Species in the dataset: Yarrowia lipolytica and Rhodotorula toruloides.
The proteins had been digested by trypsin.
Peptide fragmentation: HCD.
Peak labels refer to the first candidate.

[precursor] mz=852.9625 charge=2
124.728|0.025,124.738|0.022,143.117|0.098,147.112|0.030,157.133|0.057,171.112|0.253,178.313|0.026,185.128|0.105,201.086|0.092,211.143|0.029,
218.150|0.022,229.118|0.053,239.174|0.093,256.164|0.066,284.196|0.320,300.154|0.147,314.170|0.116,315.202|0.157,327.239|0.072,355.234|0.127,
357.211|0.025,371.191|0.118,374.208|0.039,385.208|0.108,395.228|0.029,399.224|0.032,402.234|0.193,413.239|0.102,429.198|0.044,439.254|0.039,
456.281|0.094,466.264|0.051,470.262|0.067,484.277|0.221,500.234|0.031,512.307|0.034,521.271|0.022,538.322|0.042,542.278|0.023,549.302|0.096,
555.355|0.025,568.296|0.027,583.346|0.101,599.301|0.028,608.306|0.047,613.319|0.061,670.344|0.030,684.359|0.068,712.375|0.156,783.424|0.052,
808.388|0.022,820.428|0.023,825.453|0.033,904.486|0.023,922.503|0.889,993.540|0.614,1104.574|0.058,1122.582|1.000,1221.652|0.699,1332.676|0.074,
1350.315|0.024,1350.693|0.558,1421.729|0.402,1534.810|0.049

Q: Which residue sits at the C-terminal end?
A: K (lysine).

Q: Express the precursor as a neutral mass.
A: M = (m/z − 1.00728) × 2 = 1703.910 Da.

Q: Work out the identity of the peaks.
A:
* 143.117 = a2
* 147.112 = y1
* 157.133 = internal-AL-CO
* 171.112 = b2
* 185.128 = internal-AL
* 201.086 = internal-AE
* 211.143 = internal-PL
* 218.150 = y2
* 229.118 = internal-EV
* 256.164 = internal-ALA
* 284.196 = b3
* 300.154 = internal-AEV
* 314.170 = internal-LAE
* 315.202 = y3
* 327.239 = a4
* 355.234 = b4
* 374.208 = internal-PLY
* 385.208 = y4-NH3
* 402.234 = y4
* 413.239 = internal-LAEV
* 429.198 = internal-AEVE
* 456.281 = a5
* 466.264 = b5-H2O
* 484.277 = b5
* 549.302 = y5
* 583.346 = b6
* 608.306 = internal-PLYFS
* 783.424 = b8
* 825.453 = y7
* 904.486 = y8-H2O
* 922.503 = y8
* 993.540 = y9
* 1104.574 = y10-H2O
* 1122.582 = y10
* 1221.652 = y11
* 1332.676 = y12-H2O
* 1350.693 = y12
* 1421.729 = y13
* 1534.810 = y14

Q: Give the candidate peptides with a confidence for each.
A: VALAEVEAPLYFSPAK, 99%

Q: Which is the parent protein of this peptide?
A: tRNA (guanine(26)-N(2))-dimethyltransferase (RHTO0S_22e01178g, A0A061BPN3, Rhodotorula toruloides), residues 508 to 523 (other genes whose proteins hold it: 1).

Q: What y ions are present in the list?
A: y1, y2, y3, y4, y5, y7, y8, y9, y10, y11, y12, y13 and y14.